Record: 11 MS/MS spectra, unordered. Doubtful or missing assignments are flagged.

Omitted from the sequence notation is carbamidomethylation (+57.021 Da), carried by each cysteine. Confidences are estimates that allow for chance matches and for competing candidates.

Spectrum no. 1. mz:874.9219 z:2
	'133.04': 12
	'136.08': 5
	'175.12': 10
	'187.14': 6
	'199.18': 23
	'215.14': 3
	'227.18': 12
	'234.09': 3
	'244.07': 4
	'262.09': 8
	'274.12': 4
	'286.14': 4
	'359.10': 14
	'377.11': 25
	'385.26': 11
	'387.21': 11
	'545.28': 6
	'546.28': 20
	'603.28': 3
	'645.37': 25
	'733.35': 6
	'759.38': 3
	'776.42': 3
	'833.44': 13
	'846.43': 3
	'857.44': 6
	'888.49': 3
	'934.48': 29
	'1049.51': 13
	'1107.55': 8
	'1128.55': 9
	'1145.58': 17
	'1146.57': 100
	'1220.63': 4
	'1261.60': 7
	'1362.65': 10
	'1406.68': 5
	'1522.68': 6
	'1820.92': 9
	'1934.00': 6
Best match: IICTDPN(deam)TGMPYPLR
Confidence: 99%
Formula: C76H121N19O24S2
Error: +1.1 ppm
Cleavages seen: 11 of 14
Taxon: Sordaria macrospora
Identified fragments:
m/z 175.12: y1 +R
m/z 385.26: y3 +PL
m/z 645.37: y5 +PY
m/z 776.42: y6 +M
m/z 833.44: y7 +G
m/z 934.48: y8 +T
m/z 1049.51: y9 +N(deam)
m/z 1146.57: y10 +P
m/z 1261.60: y11 +D
m/z 1362.65: y12 +T
m/z 1522.68: y13 +C
m/z 227.18: b2 +II
m/z 387.21: b3 +C
m/z 603.28: b5 +TD
m/z 1128.55: y10-H2O
m/z 199.18: a2
m/z 234.09: internal-CT-CO
m/z 244.07: internal-CT-H2O
m/z 262.09: internal-CT
m/z 274.12: internal-IC
m/z 359.10: internal-CTD-H2O
m/z 377.11: internal-CTD
m/z 133.04: C(cam) immonium
m/z 136.08: Y immonium

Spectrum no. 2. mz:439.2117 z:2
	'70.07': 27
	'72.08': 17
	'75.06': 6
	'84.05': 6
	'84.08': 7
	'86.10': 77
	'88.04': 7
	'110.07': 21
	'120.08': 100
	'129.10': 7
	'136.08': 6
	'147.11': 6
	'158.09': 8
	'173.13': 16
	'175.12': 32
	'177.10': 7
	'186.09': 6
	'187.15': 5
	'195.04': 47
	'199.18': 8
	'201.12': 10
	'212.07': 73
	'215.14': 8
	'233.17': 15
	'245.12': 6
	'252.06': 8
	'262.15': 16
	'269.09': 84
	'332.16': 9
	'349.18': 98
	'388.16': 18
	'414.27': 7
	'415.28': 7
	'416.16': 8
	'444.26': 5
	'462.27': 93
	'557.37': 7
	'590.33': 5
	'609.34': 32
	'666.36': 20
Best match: N(-nh3)NGFISSR
Confidence: 40%
Close rivals: NN(-nh3)GFISSR - 35%; another sequence or form - 25%
Identified fragments (best match):
m/z 175.12: y1 +R
m/z 262.15: y2 +S
m/z 349.18: y3 +S
m/z 462.27: y4 +I
m/z 609.34: y5 +F
m/z 666.36: y6 +G
m/z 212.07: b2 +N(-nh3)N
m/z 269.09: b3 +G
m/z 416.16: b4 +F
m/z 158.09: y1-NH3
m/z 245.12: y2-NH3
m/z 332.16: y3-NH3
m/z 444.26: y4-H2O
m/z 195.04: b2-NH3
m/z 252.06: b3-NH3
m/z 388.16: a4
m/z 173.13: internal-IS-CO
m/z 201.12: internal-IS
m/z 86.10: L/I immonium
m/z 120.08: F immonium

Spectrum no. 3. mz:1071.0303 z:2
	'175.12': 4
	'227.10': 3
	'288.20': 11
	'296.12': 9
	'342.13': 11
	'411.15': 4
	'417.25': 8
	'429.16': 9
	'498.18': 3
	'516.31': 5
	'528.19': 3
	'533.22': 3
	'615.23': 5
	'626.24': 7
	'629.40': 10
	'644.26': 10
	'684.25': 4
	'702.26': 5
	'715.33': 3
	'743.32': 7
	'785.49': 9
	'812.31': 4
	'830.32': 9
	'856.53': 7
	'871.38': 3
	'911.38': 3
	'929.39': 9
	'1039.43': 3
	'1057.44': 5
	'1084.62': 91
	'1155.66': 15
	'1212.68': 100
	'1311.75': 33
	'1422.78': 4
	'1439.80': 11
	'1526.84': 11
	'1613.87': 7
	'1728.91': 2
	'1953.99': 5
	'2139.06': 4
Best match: ADPT(fo)DSSQVGAPMAGVLVELR
Confidence: 60%
Close rivals: (fo)-ADPTDSSQVGAPMAGVLVELR - 25%; another sequence or form - 15%
Taxon: Sordaria macrospora
Identified fragments (best match):
m/z 175.12: y1 +R
m/z 288.20: y2 +L
m/z 417.25: y3 +E
m/z 516.31: y4 +V
m/z 629.40: y5 +L
m/z 785.49: y7 +GV
m/z 856.53: y8 +A
m/z 1084.62: y10 +PM
m/z 1155.66: y11 +A
m/z 1212.68: y12 +G
m/z 1311.75: y13 +V
m/z 1439.80: y14 +Q
m/z 1526.84: y15 +S
m/z 1613.87: y16 +S
m/z 1728.91: y17 +D
m/z 528.19: b5
m/z 615.23: b6 +S
m/z 702.26: b7 +S
m/z 830.32: b8 +Q
m/z 929.39: b9 +V
m/z 1057.44: b11 +GA
m/z 1422.78: y14-NH3
m/z 684.25: b7-H2O
m/z 812.31: b8-H2O
m/z 911.38: b9-H2O
m/z 1039.43: b11-H2O
m/z 227.10: internal-PT(fo)
m/z 342.13: internal-DPT(fo)
m/z 429.16: internal-PT(fo)DS
m/z 644.26: internal-PT(fo)DSSQ

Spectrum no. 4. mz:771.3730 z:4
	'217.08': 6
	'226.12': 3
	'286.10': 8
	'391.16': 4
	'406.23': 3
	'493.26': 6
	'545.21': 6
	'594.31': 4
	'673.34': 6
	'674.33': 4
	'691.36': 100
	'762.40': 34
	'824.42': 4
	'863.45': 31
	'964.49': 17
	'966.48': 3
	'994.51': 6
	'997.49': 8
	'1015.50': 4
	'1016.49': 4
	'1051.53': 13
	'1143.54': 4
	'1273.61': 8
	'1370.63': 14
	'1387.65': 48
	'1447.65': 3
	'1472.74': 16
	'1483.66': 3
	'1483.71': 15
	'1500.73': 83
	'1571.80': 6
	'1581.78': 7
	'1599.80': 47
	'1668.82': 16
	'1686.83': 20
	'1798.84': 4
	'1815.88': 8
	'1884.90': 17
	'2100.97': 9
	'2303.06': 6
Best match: KEGDDKPQVFENIVSES(fo)TSTTAPTSSATK
Confidence: 45%
Close rivals: KEGDDKPQVFENIVSEST(fo)STTAPTSSATK - 40%; another sequence or form - 15%
Taxon: Sordaria macrospora
Identified fragments (best match):
m/z 406.23: y4
m/z 493.26: y5 +S
m/z 594.31: y6 +T
m/z 691.36: y7 +P
m/z 762.40: y8 +A
m/z 863.45: y9 +T
m/z 964.49: y10 +T
m/z 1051.53: y11 +S
m/z 997.49: b9
m/z 1273.61: b11 +FE
m/z 1387.65: b12 +N
m/z 1500.73: b13 +I
m/z 1599.80: b14 +V
m/z 1686.83: b15 +S
m/z 1815.88: b16 +E
m/z 1370.63: b12-NH3
m/z 1483.71: b13-NH3
m/z 1581.78: b14-H2O
m/z 1668.82: b15-H2O
m/z 1798.84: b16-NH3
m/z 2100.97: b19-H2O
m/z 2303.06: b21-H2O
m/z 1472.74: a13
m/z 1571.80: a14
m/z 217.08: internal-SE
m/z 226.12: internal-PQ
m/z 391.16: internal-FEN

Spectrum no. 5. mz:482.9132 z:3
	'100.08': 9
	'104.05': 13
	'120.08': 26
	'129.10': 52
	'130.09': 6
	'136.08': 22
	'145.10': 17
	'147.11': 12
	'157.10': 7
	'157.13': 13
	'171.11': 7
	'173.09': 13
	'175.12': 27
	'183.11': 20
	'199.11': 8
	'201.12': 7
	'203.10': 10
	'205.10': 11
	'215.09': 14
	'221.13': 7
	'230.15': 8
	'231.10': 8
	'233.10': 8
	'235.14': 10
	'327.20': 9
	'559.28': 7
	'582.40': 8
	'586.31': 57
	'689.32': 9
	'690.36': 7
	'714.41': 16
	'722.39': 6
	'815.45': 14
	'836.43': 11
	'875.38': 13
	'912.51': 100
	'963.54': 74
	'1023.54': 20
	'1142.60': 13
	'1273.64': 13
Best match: ATMTEPTKPQWR via the M+1 peak
Confidence: 99%
Formula: C63H100N18O19S
Cleavages seen: 7 of 11
Taxon: Sordaria macrospora
Identified fragments:
m/z 175.12: y1 +R
m/z 586.31: y4 +PQW
m/z 714.41: y5 +K
m/z 815.45: y6 +T
m/z 912.51: y7 +P
m/z 1142.60: y9 +TE
m/z 1273.64: y10 +M
m/z 173.09: b2 +AT
m/z 1023.54: y8-H2O
m/z 145.10: a2
m/z 171.11: internal-PT-CO
m/z 199.11: internal-PT
m/z 203.10: internal-TE-CO
m/z 205.10: internal-TM-CO
m/z 215.09: internal-TM-H2O
m/z 230.15: internal-TK
m/z 231.10: internal-TE
m/z 233.10: internal-TM
m/z 327.20: internal-PTK
m/z 104.05: M immonium

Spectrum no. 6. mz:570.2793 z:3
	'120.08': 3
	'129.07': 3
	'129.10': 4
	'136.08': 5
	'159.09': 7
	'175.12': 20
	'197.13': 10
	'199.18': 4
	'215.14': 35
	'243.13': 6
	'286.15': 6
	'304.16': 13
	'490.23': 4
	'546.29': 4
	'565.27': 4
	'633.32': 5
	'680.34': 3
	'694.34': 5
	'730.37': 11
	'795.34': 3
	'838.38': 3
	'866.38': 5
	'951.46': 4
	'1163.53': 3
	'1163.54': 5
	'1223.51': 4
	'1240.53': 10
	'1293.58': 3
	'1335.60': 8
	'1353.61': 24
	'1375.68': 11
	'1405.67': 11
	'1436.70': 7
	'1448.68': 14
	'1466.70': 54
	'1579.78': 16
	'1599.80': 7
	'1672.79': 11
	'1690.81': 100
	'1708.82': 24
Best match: unknown

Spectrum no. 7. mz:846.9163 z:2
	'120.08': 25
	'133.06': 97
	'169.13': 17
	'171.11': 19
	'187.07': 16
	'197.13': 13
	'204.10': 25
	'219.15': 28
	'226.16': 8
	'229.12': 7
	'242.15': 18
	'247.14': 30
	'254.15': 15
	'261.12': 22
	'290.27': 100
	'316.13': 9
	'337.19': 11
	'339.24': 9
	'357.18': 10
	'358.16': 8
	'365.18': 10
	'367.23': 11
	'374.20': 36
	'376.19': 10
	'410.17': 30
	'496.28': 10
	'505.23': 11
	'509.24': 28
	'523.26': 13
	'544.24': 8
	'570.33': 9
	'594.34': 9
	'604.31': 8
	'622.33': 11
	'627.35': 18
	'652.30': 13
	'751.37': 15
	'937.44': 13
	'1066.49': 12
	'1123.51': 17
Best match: VFFDIEWEGPVLGAN
Confidence: 99%
Formula: C81H113N17O23
Error: -0.9 ppm
Cleavages seen: 11 of 14
Taxon: Sordaria macrospora
Peptide ends: one end was not made by the enzyme
Identified fragments:
m/z 133.06: y1 +N
m/z 204.10: y2 +A
m/z 261.12: y3 +G
m/z 374.20: y4 +L
m/z 627.35: y7 +GPV
m/z 247.14: b2 +VF
m/z 509.24: b4 +FD
m/z 622.33: b5 +I
m/z 751.37: b6 +E
m/z 937.44: b7 +W
m/z 1066.49: b8 +E
m/z 1123.51: b9 +G
m/z 187.07: y2-NH3
m/z 357.18: y4-NH3
m/z 219.15: a2
m/z 169.13: internal-PV-CO
m/z 171.11: internal-LG
m/z 197.13: internal-PV
m/z 229.12: internal-DI
m/z 242.15: internal-LGA
m/z 254.15: internal-GPV
m/z 316.13: internal-EW
m/z 358.16: internal-DIE
m/z 367.23: internal-GPVL
m/z 376.19: internal-FDI
m/z 410.17: internal-FFD
m/z 505.23: internal-FDIE
m/z 523.26: internal-FFDI
m/z 544.24: internal-DIEW
m/z 120.08: F immonium

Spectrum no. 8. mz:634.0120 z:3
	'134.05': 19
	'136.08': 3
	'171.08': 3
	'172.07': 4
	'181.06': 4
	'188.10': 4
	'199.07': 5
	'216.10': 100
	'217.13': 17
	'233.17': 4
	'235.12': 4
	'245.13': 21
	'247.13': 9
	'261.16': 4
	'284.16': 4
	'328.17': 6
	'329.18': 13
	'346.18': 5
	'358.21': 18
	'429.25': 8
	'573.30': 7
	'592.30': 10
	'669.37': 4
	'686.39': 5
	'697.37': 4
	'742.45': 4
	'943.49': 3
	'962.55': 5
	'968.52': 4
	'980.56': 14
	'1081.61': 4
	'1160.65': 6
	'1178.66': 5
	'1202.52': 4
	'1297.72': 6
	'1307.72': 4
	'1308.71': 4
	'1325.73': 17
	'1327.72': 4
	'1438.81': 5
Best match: TNIPFLASLLTHPTFID
Confidence: 99%
Formula: C90H138N20O25
Error: -0.0 ppm
Cleavages seen: 8 of 16
Taxon: Sordaria macrospora
Peptide ends: one end was not made by the enzyme
Identified fragments:
m/z 134.05: y1 +D
m/z 247.13: y2 +I
m/z 592.30: y5 +PTF
m/z 943.49: y8 +LTH
m/z 1327.72: y12
m/z 216.10: b2 +TN
m/z 329.18: b3 +I
m/z 573.30: b5 +PF
m/z 686.39: b6 +L
m/z 199.07: b2-NH3
m/z 669.37: b6-NH3
m/z 188.10: a2
m/z 217.13: internal-PF-CO
m/z 233.17: internal-FL-CO
m/z 235.12: internal-HP
m/z 245.13: internal-PF
m/z 261.16: internal-FL
m/z 328.17: internal-PTF-H2O
m/z 346.18: internal-PTF
m/z 358.21: internal-IPF
m/z 429.25: internal-PFLA

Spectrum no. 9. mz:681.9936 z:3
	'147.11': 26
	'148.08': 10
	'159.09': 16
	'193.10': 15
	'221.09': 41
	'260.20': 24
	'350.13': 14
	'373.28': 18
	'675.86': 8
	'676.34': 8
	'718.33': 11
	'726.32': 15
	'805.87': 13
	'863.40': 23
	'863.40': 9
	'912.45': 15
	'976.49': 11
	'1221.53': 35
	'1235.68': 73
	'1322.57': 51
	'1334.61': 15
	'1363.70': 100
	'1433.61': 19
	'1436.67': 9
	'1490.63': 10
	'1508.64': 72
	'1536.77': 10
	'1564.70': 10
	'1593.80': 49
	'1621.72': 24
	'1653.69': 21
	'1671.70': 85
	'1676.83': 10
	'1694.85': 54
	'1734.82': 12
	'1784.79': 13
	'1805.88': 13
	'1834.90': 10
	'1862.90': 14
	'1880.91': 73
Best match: YGETGWDHREPS(fo)LDIIK
Confidence: 80%
Close rivals: another sequence or form - 20%
Identified fragments:
m/z 147.11: y1 +K
m/z 260.20: y2 +I
m/z 373.28: y3 +I
m/z 1235.68: y10
m/z 675.86: y11²⁺ +D
m/z 1536.77: y12 +W
m/z 1593.80: y13 +G
m/z 1694.85: y14 +T
m/z 912.45: y15²⁺ +E
m/z 1880.91: y16 +G
m/z 221.09: b2 +YG
m/z 350.13: b3 +E
m/z 1671.70: b14
m/z 1784.79: b15 +I
m/z 1676.83: y14-H2O
m/z 1805.88: y15-H2O
m/z 1862.90: y16-H2O
m/z 1653.69: b14-H2O
m/z 193.10: a2
m/z 159.09: W immonium

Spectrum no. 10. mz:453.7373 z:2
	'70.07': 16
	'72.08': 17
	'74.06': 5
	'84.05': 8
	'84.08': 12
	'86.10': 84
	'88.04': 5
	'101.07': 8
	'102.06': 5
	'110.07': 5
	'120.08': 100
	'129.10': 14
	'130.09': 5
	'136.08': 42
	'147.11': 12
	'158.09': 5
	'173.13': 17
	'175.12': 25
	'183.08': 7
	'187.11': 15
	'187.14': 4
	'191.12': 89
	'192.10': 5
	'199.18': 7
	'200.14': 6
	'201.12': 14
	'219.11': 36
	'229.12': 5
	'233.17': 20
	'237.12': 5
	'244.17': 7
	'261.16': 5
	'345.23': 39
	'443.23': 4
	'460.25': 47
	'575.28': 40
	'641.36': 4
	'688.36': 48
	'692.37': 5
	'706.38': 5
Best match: AFLDN(deam)GIR
Confidence: 99%
Formula: C40H63N11O13
Error: -0.7 ppm
Cleavages seen: 5 of 7
Taxon: Sordaria macrospora
Identified fragments:
m/z 175.12: y1 +R
m/z 345.23: y3 +GI
m/z 460.25: y4 +N(deam)
m/z 575.28: y5 +D
m/z 688.36: y6 +L
m/z 219.11: b2 +AF
m/z 158.09: y1-NH3
m/z 443.23: y4-NH3
m/z 191.12: a2
m/z 201.12: internal-LD-CO
m/z 229.12: internal-LD
m/z 233.17: internal-FL-CO
m/z 261.16: internal-FL
m/z 86.10: L/I immonium
m/z 88.04: D immonium
m/z 120.08: F immonium

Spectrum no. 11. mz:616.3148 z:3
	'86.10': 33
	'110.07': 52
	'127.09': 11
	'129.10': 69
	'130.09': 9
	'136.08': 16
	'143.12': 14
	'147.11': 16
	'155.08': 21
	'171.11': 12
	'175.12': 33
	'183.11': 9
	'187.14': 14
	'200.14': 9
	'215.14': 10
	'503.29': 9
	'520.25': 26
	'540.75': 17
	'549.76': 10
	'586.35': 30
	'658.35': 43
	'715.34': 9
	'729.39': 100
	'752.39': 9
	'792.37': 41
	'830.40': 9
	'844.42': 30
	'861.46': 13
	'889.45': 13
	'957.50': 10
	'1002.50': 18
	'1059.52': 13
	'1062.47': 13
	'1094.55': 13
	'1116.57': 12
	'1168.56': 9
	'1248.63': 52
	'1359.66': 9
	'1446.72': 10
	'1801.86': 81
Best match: KAEAPTPGHLDPETVQR via the M+1 peak
Confidence: 99%
Formula: C79H128N24O27
Cleavages seen: 9 of 16
Taxon: Sordaria macrospora
Identified fragments:
m/z 175.12: y1 +R
m/z 503.29: y4 +TVQ
m/z 729.39: y6 +PE
m/z 844.42: y7 +D
m/z 957.50: y8 +L
m/z 1094.55: y9 +H
m/z 1248.63: y11 +PG
m/z 1446.72: y13 +PT
m/z 200.14: b2 +KA
m/z 752.39: b8
m/z 889.45: b9 +H
m/z 183.11: b2-NH3
m/z 861.46: a9
m/z 127.09: internal-PG-CO
m/z 155.08: internal-PG
m/z 520.25: internal-PGHLD
m/z 86.10: L/I immonium
m/z 110.07: H immonium

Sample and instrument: The material is from Sordaria macrospora. Mycelium ground in liquid nitrogen, lysed, SDS-denatured; biotinylated proteins enriched on Strep-Tactin Sepharose, short SDS-PAGE, in-gel trypsin digest, C18 StageTips; nanoLC C18 50 cm, Q Exactive HF, HCD, label-free quantification (MaxQuant). The proteins underwent trypsin digestion. Note that the instrument was Q Exactive HF. Charge deconvolution was applied to those fragments whose charge was readable.